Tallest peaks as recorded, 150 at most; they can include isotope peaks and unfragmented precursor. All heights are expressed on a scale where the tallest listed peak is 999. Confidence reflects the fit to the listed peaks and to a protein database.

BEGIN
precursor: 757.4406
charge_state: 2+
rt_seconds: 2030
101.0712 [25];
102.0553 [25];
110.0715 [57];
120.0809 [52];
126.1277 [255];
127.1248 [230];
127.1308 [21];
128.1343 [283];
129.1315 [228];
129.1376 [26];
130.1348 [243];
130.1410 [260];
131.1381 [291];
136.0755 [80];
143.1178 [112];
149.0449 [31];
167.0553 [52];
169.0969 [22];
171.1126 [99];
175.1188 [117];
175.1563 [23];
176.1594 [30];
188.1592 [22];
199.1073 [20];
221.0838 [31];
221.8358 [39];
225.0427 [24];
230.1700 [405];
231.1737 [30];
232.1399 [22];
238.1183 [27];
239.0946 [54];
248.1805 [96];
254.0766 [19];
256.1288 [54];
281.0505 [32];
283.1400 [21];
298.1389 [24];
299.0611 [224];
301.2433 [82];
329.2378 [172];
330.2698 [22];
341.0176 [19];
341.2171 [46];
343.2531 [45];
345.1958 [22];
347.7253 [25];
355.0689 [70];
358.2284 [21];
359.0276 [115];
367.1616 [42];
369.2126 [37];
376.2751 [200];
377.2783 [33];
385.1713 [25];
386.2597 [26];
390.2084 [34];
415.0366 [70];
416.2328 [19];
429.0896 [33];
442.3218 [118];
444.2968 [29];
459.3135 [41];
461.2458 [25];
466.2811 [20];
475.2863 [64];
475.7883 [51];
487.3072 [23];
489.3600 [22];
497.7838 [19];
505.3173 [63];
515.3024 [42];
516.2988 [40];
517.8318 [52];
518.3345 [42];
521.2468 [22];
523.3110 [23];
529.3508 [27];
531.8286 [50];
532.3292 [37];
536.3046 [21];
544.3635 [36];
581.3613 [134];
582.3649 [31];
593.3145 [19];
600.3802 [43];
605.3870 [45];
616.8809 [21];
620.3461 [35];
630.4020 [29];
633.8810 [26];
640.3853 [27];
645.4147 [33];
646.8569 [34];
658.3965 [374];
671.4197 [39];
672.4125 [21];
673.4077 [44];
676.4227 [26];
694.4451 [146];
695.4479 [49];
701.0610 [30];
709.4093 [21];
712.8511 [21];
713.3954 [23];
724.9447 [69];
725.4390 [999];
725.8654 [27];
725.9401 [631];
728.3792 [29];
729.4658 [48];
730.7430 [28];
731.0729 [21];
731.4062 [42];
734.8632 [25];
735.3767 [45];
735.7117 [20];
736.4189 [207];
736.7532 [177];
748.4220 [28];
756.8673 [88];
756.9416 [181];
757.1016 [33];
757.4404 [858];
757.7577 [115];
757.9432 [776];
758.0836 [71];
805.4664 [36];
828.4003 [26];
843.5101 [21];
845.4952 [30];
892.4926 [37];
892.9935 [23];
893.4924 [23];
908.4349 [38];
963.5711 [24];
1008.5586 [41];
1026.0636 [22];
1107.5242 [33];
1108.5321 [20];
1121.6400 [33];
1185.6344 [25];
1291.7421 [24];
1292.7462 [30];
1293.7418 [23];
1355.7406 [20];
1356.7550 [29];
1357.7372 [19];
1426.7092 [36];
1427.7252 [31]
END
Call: [TMT6plex]-VLYAESVM[Oxidation]K[TMT6plex]
Match confidence: very likely, 90%
Competing matches: none in contention
Modified residues: a TMT 6/10/11-plex tag on the N-terminus, oxidation on M8 and a TMT 6/10/11-plex tag on K9
Monoisotopic mass: 1512.8627 Da
Precursor mass error: +2.6 ppm
Matched intensity: 55%
Cleavages seen: 8 of 8
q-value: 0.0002
Source protein: Glycine betaine/L-proline ABC transporter ATP-binding protein (DQK91_00750, A0A6P1ZPP9)
Position in protein: 272-280
Species: Oceanidesulfovibrio marinus
Precursor neutral mass: 1512.867 Da
Order not fixed by the main ion series: none
Labelled peaks: 725.4390 = p-CH4SO 2+ | 757.4404 = p 2+ | 757.9432 = p 2+ iso1 | 725.9401 = p-CH4SO 2+ iso1 | 230.1700 = tag ion | 131.1381 = tag reporter | 128.1343 = tag reporter | 130.1410 = tag reporter | 126.1277 = tag reporter | 130.1348 = tag reporter | 127.1248 = tag reporter | 129.1315 = tag reporter | 376.2751 = y1 | 329.2378 = b1 | 442.3218 = b2 | 301.2433 = a1 | 136.0755 = imm(Y) | 605.3870 = b3 | 459.3135 = y2-CH4SO | 1008.5586 = y7-CH4SO | 892.4926 = b6 | 805.4664 = b5 | 1121.6400 = y8-CH4SO | 377.2783 = y1 iso1 | 645.4147 = y4-CH4SO | 845.4952 = y6-CH4SO | 231.1737 = tag ion iso1 | 129.1376 = tag reporter | 676.4227 = b4 | 102.0553 = imm(E) | 1185.6344 = y8 | 523.3110 = y2 | 893.4924 = b6 iso1 | 709.4093 = y4 | 127.1308 = tag reporter

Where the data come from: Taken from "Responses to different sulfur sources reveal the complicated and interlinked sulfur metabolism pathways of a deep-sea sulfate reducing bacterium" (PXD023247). The sample is from Oceanidesulfovibrio marinus. Conditions of this sample: run type: fraction series; strain: CS1; material: cells. Digestion protease: trypsin. Instrument and fragmentation method: Q Exactive Plus, HCD.